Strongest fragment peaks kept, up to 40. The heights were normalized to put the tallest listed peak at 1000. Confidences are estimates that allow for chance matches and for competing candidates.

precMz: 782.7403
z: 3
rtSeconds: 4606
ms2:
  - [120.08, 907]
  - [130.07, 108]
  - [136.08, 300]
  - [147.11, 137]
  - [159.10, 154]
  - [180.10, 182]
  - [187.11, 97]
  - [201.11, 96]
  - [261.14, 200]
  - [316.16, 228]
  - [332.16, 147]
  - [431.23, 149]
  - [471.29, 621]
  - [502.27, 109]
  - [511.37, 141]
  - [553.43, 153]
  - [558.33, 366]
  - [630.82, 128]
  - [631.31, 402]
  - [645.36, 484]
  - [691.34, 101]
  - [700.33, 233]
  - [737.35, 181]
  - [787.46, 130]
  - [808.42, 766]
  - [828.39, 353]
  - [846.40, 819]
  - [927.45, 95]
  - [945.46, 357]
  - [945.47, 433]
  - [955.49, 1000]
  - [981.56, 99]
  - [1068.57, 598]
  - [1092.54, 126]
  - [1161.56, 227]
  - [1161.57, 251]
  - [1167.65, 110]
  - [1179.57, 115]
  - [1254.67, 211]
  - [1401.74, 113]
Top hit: IM[+15.9949]AVAESQVFSVLFYSSPNLK
ID confidence: 0.99
Bonds covered: 14 of 20; Peptide ends: one end was not made by the enzyme
Peak assignments: 471.29 y4; 558.33 y5; 645.36 y6; 808.42 y7; 955.49 y8; 1068.57 y9; 1167.65 y10; 1254.67 y11; 1401.74 y12; 332.16 b3; 431.23 b4; 502.27 b5; 631.31 b6; 846.40 b8; 945.47 b9; 1092.54 b10; 1179.57 b11; 700.33 b7-18; 828.39 b8-18; 927.45 b9-18; 1161.56 b11-18; 187.11 int SV; 120.08 Imm-F; 136.08 Imm-Y

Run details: For digestion, trypsin was used.